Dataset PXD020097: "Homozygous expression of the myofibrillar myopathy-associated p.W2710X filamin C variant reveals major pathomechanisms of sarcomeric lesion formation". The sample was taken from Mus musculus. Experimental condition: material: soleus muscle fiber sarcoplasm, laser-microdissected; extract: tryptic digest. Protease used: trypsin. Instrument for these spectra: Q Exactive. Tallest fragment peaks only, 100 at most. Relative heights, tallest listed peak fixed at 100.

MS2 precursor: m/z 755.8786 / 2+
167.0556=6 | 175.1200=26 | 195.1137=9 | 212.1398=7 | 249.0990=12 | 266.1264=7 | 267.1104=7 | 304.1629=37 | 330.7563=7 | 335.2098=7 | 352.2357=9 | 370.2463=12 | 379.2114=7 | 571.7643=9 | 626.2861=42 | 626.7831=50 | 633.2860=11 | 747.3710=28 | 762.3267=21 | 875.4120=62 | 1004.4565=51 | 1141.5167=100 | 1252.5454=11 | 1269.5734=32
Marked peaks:
- 175.1200: y1 +R
- 304.1629: y2 +E
- 633.2860: y5 +EAE
- 762.3267: y6 +E
- 875.4120: y7 +L
- 1004.4565: y8 +E
- 1141.5167: y9 +H
- 1269.5734: y10 +Q
- 370.2463: b3 +KIQ
- 1252.5454: y10-NH3
- 626.2861: y10-H2O++
- 626.7831: y10-NH3++
- 352.2357: b3-H2O
- 747.3710: parent-NH3++
- 249.0990: internal-HE-H2O
- 266.1264: internal-QH
- 267.1104: internal-HE
- 379.2114: internal-IQH
Leading candidate: KIQHELEEAEER
Confidence: possible, 50%
Other contenders: KLQHELEEAEER (possible, 50%)
Leucine and isoleucine cannot be told apart here.
Neutral mass: 1509.743 Da